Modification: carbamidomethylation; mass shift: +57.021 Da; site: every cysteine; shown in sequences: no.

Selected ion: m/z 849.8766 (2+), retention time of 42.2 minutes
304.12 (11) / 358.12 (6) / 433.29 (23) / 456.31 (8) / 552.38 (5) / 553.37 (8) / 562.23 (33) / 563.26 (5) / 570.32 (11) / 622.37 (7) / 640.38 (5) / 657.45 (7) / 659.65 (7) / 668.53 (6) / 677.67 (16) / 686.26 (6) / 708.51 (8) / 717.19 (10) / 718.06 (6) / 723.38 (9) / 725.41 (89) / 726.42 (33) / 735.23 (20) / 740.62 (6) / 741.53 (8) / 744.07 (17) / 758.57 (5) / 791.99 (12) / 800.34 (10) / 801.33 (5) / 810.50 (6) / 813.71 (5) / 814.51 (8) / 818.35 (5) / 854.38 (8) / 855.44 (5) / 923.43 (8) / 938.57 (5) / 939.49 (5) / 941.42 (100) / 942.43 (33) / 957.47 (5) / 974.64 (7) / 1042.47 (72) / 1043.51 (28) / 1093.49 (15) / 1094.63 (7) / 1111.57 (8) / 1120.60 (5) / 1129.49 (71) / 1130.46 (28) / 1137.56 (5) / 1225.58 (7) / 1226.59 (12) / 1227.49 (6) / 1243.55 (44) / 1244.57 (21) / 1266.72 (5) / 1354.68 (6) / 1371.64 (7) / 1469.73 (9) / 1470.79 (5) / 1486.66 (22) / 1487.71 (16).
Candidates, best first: {"VLDQNSTSEYEEER": "confident, 99%"}
Theoretical neutral mass: 1697.7380 Da
Bonds covered: 12 of 13
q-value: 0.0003
From protein: DNA 3'-5' helicase (pcrA, Q600N7)
Location: 627-640
Precursor neutral mass: 1697.739 Da
Matched peaks:
304.12 → y2
433.29 → y3
456.31 → b4
552.38 → b5-H2O
553.37 → b5-NH3
562.23 → y4
563.26 → y4 iso1
570.32 → b5
622.37 → y10^2
640.38 → b6-NH3
657.45 → b6
686.26 → y11^2
725.41 → y5
726.42 → y5 iso1
744.07 → y12^2
800.34 → y13^2
854.38 → y6
855.44 → y6 iso1
923.43 → y7-H2O
941.42 → y7
942.43 → y7 iso1
957.47 → b9-NH3
1042.47 → y8
1043.51 → y8 iso1
1111.57 → y9-H2O
1120.60 → b10-NH3
1129.49 → y9
1130.46 → y9 iso1
1137.56 → b10
1225.58 → y10-H2O
1226.59 → y10-NH3
1227.49 → y10-NH3 iso1
1243.55 → y10
1244.57 → y10 iso1
1266.72 → b11
1354.68 → y11-NH3
1371.64 → y11
1486.66 → y12
1487.71 → y12 iso1

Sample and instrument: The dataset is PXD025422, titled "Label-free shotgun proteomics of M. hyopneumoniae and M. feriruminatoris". Species listed for the study: Mesomycoplasma hyopneumoniae 232 and Mycoplasma feriruminatoris. Experimental condition: strain: 232; material: cells; medium: Hayflick medium without glucose with 0.5% sodium pyruvate; time: 48 h growth. Proteins were cut into peptides with trypsin. Mass spectrometer LTQ Orbitrap Velos, fragmentation CID. The fragment scans are low resolution (about ±0.5 m/z).